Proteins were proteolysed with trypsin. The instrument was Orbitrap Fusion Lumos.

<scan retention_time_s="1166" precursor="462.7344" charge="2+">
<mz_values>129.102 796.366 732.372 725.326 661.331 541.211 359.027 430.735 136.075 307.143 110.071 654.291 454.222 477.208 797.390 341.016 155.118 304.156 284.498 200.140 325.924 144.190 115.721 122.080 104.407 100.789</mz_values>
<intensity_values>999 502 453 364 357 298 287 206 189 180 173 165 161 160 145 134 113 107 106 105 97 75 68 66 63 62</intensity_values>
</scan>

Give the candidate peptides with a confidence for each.
KAALSM(ox)C(cam)K
Match confidence: very high, 99%

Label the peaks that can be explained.
* 129.10 = y1-H2O
* 200.14 = b2
* 307.14 = y2
* 430.74 = parent-CH4SO++
* 454.22 = parent-NH3++
* 477.21 = y4-CH4SO
* 541.21 = y4
* 654.29 = y5
* 661.33 = y6-CH4SO
* 725.33 = y6
* 732.37 = y7-CH4SO
* 796.37 = y7